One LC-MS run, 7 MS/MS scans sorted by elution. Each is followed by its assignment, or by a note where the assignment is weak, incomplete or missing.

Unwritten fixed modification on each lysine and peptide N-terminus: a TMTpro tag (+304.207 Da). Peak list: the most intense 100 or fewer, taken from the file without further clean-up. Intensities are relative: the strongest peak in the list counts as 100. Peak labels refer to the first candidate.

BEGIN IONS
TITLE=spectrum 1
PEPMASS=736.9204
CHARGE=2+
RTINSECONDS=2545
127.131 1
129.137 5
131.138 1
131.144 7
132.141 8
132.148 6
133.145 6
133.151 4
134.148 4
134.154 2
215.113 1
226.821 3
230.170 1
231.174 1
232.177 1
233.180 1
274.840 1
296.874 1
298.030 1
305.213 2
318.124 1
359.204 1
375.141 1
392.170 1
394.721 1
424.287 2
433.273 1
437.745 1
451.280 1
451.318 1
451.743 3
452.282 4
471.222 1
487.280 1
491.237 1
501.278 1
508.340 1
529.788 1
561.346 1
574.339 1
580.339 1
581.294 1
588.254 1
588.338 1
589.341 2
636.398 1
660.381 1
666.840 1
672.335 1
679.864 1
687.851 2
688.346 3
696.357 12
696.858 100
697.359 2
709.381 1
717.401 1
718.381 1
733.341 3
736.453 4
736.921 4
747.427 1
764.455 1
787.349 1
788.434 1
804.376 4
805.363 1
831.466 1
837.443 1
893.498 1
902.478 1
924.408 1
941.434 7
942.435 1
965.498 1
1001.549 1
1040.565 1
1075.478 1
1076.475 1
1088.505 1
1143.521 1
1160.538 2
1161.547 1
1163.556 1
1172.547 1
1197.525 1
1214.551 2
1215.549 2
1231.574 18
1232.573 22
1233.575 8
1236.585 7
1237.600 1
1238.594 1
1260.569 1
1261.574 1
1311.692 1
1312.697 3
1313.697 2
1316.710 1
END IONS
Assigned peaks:
  127.131 tag reporter
  129.137 tag reporter
  131.138 tag reporter
  131.144 tag reporter
  132.141 tag reporter
  132.148 tag reporter
  133.145 tag reporter
  133.151 tag reporter
  134.148 tag reporter
  134.154 tag reporter
  305.213 whole tag
  433.273 b1
  451.318 y1
  508.340 y2
  580.339 b2
  636.398 y3
  709.381 b3
  736.921 precursor++
  747.427 y4-NH3
  764.455 y4
  837.443 b4
  893.498 y5
  965.498 b5
  1040.565 y6
Candidates:
1. QFEQQGK, probability 0.60

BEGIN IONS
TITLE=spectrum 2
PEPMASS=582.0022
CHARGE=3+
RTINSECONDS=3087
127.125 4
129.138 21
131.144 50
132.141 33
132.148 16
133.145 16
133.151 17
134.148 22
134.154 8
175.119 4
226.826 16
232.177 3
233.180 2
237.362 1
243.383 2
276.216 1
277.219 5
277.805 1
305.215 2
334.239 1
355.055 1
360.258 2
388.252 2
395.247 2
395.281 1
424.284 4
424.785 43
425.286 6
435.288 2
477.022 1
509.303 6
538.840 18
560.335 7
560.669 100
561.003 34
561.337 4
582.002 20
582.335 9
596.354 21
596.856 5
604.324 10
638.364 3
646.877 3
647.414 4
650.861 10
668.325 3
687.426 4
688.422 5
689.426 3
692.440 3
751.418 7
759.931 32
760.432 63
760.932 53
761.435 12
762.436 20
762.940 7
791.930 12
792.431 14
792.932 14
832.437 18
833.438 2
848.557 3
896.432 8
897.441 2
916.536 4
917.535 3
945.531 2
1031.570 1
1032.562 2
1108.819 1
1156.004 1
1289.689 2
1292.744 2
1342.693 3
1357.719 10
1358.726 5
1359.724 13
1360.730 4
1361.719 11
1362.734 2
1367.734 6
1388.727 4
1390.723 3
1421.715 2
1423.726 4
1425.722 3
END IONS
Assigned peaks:
  127.125 tag reporter
  129.138 tag reporter
  131.144 tag reporter
  132.141 tag reporter
  132.148 tag reporter
  133.145 tag reporter
  133.151 tag reporter
  134.148 tag reporter
  134.154 tag reporter
  175.119 y1
  305.215 whole tag
  424.785 y5++
  425.286 y5++ isotope
  538.840 y7++
  560.669 precursor-CH4SO+++
  561.003 precursor-CH4SO+++ isotope
  561.337 precursor-CH4SO+++ 2nd isotope
  582.002 precursor+++
  582.335 precursor+++ isotope
  596.354 y8++
  596.856 y8++ isotope
  604.324 b3-CH4SO
  638.364 y9-NH3++
  646.877 y9++
  647.414 y3-NH3
  668.325 b3
  832.437 b5-CH4SO
  833.438 b5-CH4SO isotope
  848.557 y5
  896.432 b5
  897.441 b5 isotope
  1292.744 y9
Candidates:
1. M(+15.99)TDLDLAGKR, probability 0.98
Chemical formula: C62[13C]14H132N16[15N]4O23S
Theoretical neutral mass: 1742.9846 Da
Backbone bonds with an ion: 5 of 9
Order not shown by the fragments: L4-D5, L6-K9

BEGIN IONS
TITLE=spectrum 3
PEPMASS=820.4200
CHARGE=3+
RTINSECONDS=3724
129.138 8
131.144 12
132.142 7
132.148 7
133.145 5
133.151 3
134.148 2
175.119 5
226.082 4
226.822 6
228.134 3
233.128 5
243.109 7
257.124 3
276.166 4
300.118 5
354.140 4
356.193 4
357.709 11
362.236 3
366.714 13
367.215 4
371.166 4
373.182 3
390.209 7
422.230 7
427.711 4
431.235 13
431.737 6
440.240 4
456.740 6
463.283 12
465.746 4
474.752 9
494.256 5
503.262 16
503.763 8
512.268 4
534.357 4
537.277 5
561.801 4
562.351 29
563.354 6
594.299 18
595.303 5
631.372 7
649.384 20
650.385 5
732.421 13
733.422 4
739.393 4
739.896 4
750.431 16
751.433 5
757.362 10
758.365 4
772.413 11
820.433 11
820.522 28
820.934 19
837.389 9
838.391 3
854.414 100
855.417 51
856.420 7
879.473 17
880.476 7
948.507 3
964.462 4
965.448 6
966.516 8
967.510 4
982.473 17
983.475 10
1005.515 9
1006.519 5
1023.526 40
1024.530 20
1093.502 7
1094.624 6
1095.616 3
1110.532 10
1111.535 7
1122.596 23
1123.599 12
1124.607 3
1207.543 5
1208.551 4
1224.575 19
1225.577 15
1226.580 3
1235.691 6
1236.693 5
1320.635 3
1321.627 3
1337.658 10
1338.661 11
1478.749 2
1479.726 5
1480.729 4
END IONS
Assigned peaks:
  129.138 tag reporter
  131.144 tag reporter
  132.142 tag reporter
  132.148 tag reporter
  133.145 tag reporter
  133.151 tag reporter
  134.148 tag reporter
  175.119 y1
  228.134 internal LN
  243.109 internal NQ
  257.124 internal QQ
  276.166 y2
  356.193 internal LNQ
  362.236 b1
  371.166 internal NQQ
  373.182 y3-NH3
  390.209 y3
  427.711 y7++
  463.283 b2
  534.357 a3
  537.277 y4
  562.351 b3
  563.354 b3 isotope
  594.299 y5
  595.303 y5 isotope
  631.372 b4-H2O
  649.384 b4
  650.385 b4 isotope
  732.421 b5-H2O
  733.422 b5-H2O isotope
  750.431 b5
  751.433 b5 isotope
  757.362 y6
  758.365 y6 isotope
  837.389 y7-NH3
  838.391 y7-NH3 isotope
  854.414 y7
  855.417 y7 isotope
  856.420 y7 2nd isotope
  879.473 b6
  880.476 b6 isotope
  964.462 y8-H2O
  965.448 y8-NH3
  982.473 y8
  983.475 y8 isotope
  1005.515 b8-H2O
  1006.519 b8-H2O isotope
  1023.526 b8
  1024.530 b8 isotope
  1093.502 y9-NH3
  1110.532 y9
  1111.535 y9 isotope
  1122.596 b9
  1123.599 b9 isotope
  1124.607 b9 2nd isotope
  1207.543 y10-NH3
  1208.551 y10-NH3 isotope
  1224.575 y10
  1225.577 y10 isotope
  1226.580 y10 2nd isotope
  1320.635 y11-NH3
  1321.627 y11-NH3 isotope
  1337.658 y11
  1338.661 y11 isotope
Candidates:
1. GTVSTESGVLNQQPYGFNTR, probability 0.99
Chemical formula: C100[13C]7H168N28[15N]2O36
Theoretical neutral mass: 2458.2413 Da
Backbone bonds with an ion: 18 of 19
Order not shown by the fragments: S7-G8

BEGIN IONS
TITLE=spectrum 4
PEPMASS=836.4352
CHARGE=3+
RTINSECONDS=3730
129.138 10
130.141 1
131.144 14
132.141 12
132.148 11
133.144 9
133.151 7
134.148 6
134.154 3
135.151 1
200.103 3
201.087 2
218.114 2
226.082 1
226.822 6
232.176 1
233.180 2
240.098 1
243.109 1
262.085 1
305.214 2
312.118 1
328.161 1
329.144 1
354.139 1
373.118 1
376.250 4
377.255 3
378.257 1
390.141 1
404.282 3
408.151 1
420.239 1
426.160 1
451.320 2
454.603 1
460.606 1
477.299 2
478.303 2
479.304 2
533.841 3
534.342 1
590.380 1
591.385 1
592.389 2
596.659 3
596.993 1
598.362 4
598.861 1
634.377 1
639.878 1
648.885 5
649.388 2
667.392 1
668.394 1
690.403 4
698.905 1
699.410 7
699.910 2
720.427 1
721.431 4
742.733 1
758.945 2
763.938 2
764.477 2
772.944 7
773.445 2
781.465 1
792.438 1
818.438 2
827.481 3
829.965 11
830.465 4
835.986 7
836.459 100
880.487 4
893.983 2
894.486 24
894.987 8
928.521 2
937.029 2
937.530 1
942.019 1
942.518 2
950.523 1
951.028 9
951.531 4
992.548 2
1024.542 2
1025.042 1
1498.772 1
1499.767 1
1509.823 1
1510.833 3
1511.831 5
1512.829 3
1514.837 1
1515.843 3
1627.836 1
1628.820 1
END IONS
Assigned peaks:
  129.138 tag reporter
  130.141 tag reporter
  131.144 tag reporter
  132.141 tag reporter
  132.148 tag reporter
  133.144 tag reporter
  133.151 tag reporter
  134.148 tag reporter
  134.154 tag reporter
  135.151 tag reporter
  200.103 y2-H2O
  201.087 y2-NH3
  218.114 y2
  243.109 internal NQ
  262.085 internal M(+15.99)N
  305.214 whole tag
  328.161 y3-H2O
  329.144 y3-NH3
  390.141 internal M(+15.99)NQ
  404.282 b1
  533.841 b4++
  534.342 b4++ isotope
  598.362 b5++
  598.861 b5++ isotope
  634.377 b3
  639.878 b6-H2O++
  648.885 b6++
  649.388 b6++ isotope
  690.403 b7-H2O++
  699.410 b7++
  699.910 b7++ isotope
  763.938 b8-H2O++
  772.944 b8++
  773.445 b8++ isotope
  792.438 internal TEKE
  829.965 b9++
  830.465 b9++ isotope
  894.486 b10++
  894.987 b10++ isotope
  942.019 b11-H2O++
  942.518 b11-NH3++
  951.028 b11++
  951.531 b11++ isotope
  1024.542 b12++
  1025.042 b12++ isotope
Candidates:
1. VTEKETTFNELM(+15.99)NQQA, probability 0.99
Chemical formula: C95[13C]14H177N23[15N]4O37S
Theoretical neutral mass: 2506.2870 Da
Backbone bonds with an ion: 12 of 15
Order not shown by the fragments: T2-E3, N13-Q14, Q15-A16

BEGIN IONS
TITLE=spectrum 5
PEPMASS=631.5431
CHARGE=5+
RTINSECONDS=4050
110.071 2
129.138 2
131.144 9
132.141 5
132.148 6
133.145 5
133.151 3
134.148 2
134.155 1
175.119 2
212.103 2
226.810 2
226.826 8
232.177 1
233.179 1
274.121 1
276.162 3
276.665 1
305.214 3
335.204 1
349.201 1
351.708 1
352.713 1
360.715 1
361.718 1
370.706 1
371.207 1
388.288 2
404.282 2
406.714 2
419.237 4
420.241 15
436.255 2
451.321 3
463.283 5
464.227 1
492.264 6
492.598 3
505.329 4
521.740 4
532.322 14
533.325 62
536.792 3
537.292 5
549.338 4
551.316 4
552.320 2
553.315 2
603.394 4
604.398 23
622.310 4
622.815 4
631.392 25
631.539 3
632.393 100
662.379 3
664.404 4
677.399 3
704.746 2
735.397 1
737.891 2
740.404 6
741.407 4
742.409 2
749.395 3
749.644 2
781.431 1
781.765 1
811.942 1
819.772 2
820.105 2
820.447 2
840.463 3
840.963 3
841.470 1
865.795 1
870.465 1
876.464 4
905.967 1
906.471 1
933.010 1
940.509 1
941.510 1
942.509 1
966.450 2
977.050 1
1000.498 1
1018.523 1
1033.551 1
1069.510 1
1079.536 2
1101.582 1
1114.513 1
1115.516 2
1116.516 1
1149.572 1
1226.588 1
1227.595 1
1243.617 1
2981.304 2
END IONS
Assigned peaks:
  110.071 Imm-H
  129.138 tag reporter
  131.144 tag reporter
  132.141 tag reporter
  132.148 tag reporter
  133.145 tag reporter
  133.151 tag reporter
  134.148 tag reporter
  134.155 tag reporter
  175.119 y1
  305.214 whole tag
  349.201 b4++
  406.714 b5++
  463.283 b2
  464.227 b6++
  492.264 b8+++
  492.598 b8+++ isotope
  521.740 b7++
  622.310 y10++
  622.815 y10++ isotope
  631.539 precursor^5
  704.746 y15+++
  735.397 y12++
  737.891 b8++
  781.431 y17+++
  781.765 y17+++ isotope
  819.772 y18+++
  820.105 y18+++ isotope
  820.447 y18+++ 2nd isotope
  840.463 y14++
  840.963 y14++ isotope
  841.470 y14++ 2nd isotope
  1226.588 y10-NH3
  1227.595 y10-NH3 isotope
  1243.617 y10
Candidates:
1. ASPHDDDKPILLPGEWEVNTRR, probability 0.90
Chemical formula: C127[13C]14H223N35[15N]4O42
Theoretical neutral mass: 3152.6864 Da
Backbone bonds with an ion: 9 of 21
Order not shown by the fragments: A1-S2, P3-H4, P9-I10, P13-R21

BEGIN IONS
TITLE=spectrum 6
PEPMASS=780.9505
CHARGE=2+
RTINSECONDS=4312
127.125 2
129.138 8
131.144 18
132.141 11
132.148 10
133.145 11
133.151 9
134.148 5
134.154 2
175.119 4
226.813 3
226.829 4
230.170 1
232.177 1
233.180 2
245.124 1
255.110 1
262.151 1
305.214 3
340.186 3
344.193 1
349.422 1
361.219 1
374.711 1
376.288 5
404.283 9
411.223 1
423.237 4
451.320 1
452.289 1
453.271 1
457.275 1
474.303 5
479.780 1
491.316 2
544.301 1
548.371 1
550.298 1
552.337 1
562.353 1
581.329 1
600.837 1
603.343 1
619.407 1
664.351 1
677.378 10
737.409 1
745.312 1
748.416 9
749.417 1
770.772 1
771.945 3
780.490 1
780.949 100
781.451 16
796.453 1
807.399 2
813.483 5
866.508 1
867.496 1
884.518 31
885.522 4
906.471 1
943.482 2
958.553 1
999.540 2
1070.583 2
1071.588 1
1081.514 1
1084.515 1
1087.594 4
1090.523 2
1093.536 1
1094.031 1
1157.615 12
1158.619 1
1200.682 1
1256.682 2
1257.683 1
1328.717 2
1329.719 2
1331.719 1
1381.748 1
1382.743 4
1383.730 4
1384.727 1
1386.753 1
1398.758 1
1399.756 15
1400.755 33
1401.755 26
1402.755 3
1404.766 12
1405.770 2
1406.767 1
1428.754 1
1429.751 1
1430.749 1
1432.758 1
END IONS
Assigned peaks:
  127.125 tag reporter
  129.138 tag reporter
  131.144 tag reporter
  132.141 tag reporter
  132.148 tag reporter
  133.145 tag reporter
  133.151 tag reporter
  134.148 tag reporter
  134.154 tag reporter
  175.119 y1
  245.124 y2-NH3
  262.151 y2
  305.214 whole tag
  340.186 internal PLE
  344.193 y3-NH3
  361.219 y3
  376.288 a1
  404.283 b1
  411.223 internal APLE
  453.271 internal PLEL
  457.275 y4-NH3
  474.303 y4
  491.316 b2
  552.337 internal PLELV
  562.353 b3
  603.343 y5
  677.378 b4
  748.416 b5
  749.417 b5 isotope
  771.945 precursor-H2O++
  780.949 precursor++
  781.451 precursor++ isotope
  796.453 y7-NH3
  813.483 y7
  866.508 y8-H2O
  867.496 y8-NH3
  884.518 y8
  885.522 y8 isotope
  958.553 b7
  999.540 y9
  1070.583 y10
  1071.588 y10 isotope
  1087.594 b8
  1157.615 y11
  1158.619 y11 isotope
  1200.682 b9
Candidates:
1. VSADAPLELVSR, probability 0.99
Chemical formula: C62[13C]7H118N16[15N]2O22
Theoretical neutral mass: 1559.8844 Da
Backbone bonds with an ion: 10 of 11
Order not shown by the fragments: P6-L7

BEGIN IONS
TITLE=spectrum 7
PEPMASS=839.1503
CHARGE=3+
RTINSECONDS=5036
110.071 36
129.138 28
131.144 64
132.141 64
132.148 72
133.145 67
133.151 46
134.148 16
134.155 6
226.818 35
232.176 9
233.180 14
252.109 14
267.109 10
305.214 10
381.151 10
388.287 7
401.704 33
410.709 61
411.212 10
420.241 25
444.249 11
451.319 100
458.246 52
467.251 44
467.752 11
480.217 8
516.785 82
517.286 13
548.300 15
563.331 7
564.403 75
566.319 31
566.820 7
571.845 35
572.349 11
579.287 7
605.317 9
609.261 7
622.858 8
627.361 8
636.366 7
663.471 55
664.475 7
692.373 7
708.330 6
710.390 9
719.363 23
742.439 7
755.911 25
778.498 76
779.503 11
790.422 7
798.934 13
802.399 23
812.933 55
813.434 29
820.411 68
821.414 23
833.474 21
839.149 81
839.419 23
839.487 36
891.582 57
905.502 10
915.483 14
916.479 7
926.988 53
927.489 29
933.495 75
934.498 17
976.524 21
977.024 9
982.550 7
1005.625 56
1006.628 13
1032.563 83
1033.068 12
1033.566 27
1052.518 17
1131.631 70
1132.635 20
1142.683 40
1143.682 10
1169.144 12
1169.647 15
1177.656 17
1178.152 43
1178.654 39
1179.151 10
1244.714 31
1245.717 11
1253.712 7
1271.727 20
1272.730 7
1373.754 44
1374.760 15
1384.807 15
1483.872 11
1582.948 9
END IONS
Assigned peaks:
  110.071 Imm-H
  129.138 tag reporter
  131.144 tag reporter
  132.141 tag reporter
  132.148 tag reporter
  133.145 tag reporter
  133.151 tag reporter
  134.148 tag reporter
  134.155 tag reporter
  252.109 internal HN
  267.109 internal EH
  305.214 whole tag
  381.151 internal EHN
  420.241 b1
  451.319 y1
  480.217 internal HNLD
  548.300 b2
  563.331 y7-NH3++
  564.403 y2
  571.845 y7++
  572.349 y7++ isotope
  605.317 b3
  627.361 y8-H2O++
  636.366 y8++
  663.471 y3
  664.475 y3 isotope
  719.363 b4
  742.439 y10++
  755.911 b11++
  778.498 y4
  779.503 y4 isotope
  802.399 b5-H2O
  812.933 b12++
  813.434 b12++ isotope
  820.411 b5
  821.414 b5 isotope
  833.474 precursor-NH3+++
  839.149 precursor+++
  839.487 precursor+++ isotope
  891.582 y5
  905.502 a6
  915.483 b6-H2O
  916.479 b6-H2O isotope
  926.988 b14++
  927.489 b14++ isotope
  933.495 b6
  934.498 b6 isotope
  976.524 b15++
  977.024 b15++ isotope
  1005.625 y6
  1006.628 y6 isotope
  1032.563 b7
  1033.566 b7 isotope
  1131.631 b8
  1132.635 b8 isotope
  1142.683 y7
  1143.682 y7 isotope
  1244.714 b9
  1245.717 b9 isotope
  1253.712 y8-H2O
  1271.727 y8
  1272.730 y8 isotope
  1373.754 b10
  1374.760 b10 isotope
  1384.807 y9
  1483.872 y10
  1582.948 y11
Candidates:
1. DQGNTIVVIEHNLDVIK, probability 0.99
Chemical formula: C99[13C]14H189N25[15N]4O34
Theoretical neutral mass: 2514.4303 Da
Backbone bonds with an ion: 16 of 16
Order not shown by the fragments: none

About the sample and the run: The digest was prepared with trypsin. What were the spectra measured on? Orbitrap Fusion Lumos.